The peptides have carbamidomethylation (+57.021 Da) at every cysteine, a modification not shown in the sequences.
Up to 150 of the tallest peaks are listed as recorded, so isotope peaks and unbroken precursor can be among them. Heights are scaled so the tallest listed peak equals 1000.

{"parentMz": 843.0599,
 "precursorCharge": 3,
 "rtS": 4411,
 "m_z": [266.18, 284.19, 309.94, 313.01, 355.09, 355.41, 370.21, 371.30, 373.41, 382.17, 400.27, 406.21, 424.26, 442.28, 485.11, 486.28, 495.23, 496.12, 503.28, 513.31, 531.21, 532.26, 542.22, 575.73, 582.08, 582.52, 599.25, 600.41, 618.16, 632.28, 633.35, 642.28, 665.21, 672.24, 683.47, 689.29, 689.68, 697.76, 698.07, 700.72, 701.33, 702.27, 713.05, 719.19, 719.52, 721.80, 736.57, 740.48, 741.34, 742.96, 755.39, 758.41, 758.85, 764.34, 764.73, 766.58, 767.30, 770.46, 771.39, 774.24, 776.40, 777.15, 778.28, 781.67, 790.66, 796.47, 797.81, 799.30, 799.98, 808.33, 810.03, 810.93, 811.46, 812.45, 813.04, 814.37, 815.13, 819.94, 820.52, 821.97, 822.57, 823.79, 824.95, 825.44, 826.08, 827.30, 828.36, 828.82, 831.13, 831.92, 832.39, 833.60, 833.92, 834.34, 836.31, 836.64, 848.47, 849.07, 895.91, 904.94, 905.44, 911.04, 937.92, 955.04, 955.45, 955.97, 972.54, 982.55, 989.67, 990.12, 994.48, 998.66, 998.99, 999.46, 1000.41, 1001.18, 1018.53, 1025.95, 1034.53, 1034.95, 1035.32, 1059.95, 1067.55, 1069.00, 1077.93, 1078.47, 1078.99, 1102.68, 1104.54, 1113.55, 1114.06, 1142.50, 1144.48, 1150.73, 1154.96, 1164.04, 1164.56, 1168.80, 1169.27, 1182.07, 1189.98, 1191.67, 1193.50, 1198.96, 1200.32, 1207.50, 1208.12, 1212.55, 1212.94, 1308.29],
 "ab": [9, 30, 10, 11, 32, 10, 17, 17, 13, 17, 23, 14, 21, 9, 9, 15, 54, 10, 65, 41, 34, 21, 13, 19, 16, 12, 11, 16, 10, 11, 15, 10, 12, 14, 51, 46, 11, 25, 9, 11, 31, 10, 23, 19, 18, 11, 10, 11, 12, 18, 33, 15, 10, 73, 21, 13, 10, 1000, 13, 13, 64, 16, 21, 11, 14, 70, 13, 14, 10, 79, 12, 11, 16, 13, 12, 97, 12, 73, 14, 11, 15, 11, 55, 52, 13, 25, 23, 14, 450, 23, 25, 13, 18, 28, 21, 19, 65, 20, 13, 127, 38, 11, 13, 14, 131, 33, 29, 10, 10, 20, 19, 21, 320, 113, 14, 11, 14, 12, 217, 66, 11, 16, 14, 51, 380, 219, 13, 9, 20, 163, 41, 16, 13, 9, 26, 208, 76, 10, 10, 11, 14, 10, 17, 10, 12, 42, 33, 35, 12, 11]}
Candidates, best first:
1. LSTASASTIGEDEDRGTFADDQLK	0.99
Monoisotopic mass: 2526.1722 Da
Error: -5.7 ppm
Bonds covered: 13 of 23
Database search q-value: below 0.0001
Organism: Prymnesium parvum
Measured neutral mass: 2526.158 Da
Stretches of unproven order: S7-T8, E13-T17, F18-D20, D21-K24
Marked peaks: 770.46 = y(22)-H2O(3+) | 1077.93 = y(20)(2+) | 998.99 = y(18)(2+) | 1034.53 = y(19)(2+) | 1164.04 = y(22)(2+) | 1113.55 = y(21)(2+) | 955.45 = y(17)(2+) or b(19)(2+) | 904.94 = y(16)(2+) | 814.37 = b(9)-H2O | 819.94 = y(14)(2+) | 848.47 = y(15)(2+) | 503.28 = y(4) | 1207.50 = y(23)(2+) | 513.31 = b(6)-H2O | 531.21 = b(6) | 755.39 = y(13)(2+) | 701.33 = b(8)-H2O | 284.19 = b(3)-H2O | 697.76 = y(12)(2+) | 832.39 = b(9) | 836.31 = y(7) | 702.27 = b(8)-H2O M+1

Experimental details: Material from Prymnesium parvum was analysed. Enzymatic digestion was performed using trypsin. Instrument = Orbitrap Fusion; fragmentation = CID. MS2 resolution: low (0.5 m/z tolerance).